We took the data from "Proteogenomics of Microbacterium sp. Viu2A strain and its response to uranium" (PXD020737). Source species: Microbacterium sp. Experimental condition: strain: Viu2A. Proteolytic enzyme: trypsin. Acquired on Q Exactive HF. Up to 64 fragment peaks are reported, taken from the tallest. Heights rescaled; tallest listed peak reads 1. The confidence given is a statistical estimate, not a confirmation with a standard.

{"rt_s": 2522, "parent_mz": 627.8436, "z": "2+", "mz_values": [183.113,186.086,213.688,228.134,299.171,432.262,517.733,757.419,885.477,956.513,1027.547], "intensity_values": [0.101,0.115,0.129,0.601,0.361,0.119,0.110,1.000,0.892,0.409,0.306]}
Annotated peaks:
757.42: y7
885.48: y9
956.51: y10
1027.55: y11
228.13: b2
299.17: b3
186.09: NA internal
First choice: LNAAGAPVEGTVR (confidence 0.90)
Modified residues: none; Elemental formula: C53H91N17O18; Mass error: -0.1 ppm; Bonds covered: 4 of 12; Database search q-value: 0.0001; Neutral mass: 1253.673 Da; Stretches of unproven order: L1-N2, G5-A6, P7-R13